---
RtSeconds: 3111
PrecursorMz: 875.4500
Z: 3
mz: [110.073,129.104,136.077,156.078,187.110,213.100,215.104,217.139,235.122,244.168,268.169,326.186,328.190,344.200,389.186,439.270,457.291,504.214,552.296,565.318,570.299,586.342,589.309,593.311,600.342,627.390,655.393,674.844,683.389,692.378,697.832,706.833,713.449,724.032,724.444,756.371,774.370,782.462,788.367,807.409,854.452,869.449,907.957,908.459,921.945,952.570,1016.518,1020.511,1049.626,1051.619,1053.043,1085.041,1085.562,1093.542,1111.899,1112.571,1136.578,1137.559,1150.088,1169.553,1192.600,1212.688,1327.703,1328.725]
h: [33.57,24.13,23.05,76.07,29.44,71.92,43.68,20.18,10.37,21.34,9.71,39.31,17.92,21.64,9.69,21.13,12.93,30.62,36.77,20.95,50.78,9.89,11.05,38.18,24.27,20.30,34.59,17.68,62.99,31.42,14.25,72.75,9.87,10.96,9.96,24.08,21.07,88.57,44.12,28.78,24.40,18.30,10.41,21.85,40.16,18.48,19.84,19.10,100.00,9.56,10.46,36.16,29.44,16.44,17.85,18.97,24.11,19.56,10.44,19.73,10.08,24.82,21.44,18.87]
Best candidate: DVLQHVDSM(+15.99)QKDYPGLPVFLLGH, secure, 99%
Source protein: Monoglyceride lipase (MGLL, Q99685) | Precursor neutral mass: 2623.328 Da
Peaks accounted for: 1049.626 is y10; 782.462 is y7; 156.078 is y1; 706.833 is b12^2; 213.100 is y2; 788.367 is b13^2; 215.104 is b2; 921.945 is b16^2; 326.186 is y3; 593.311 is b5; 110.073 is immonium H; 692.378 is b6; 187.110 is a2; 807.409 is b7; 1212.688 is y11; 136.077 is immonium Y; 344.200 is int. PVF; 1327.703 is y12; 439.270 is y4; 565.318 is a5; 627.390 is int. PVFLLG; 1016.518 is y18^2; 952.570 is y9; 869.449 is prec-H2O^3; 328.190 is b3; 1093.542 is b19^2; 697.832 is b12-H2O^2; 1150.088 is b20^2; 586.342 is y5; 268.169 is int. PGL

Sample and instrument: This one is from Homo sapiens. Fragmented using HCD.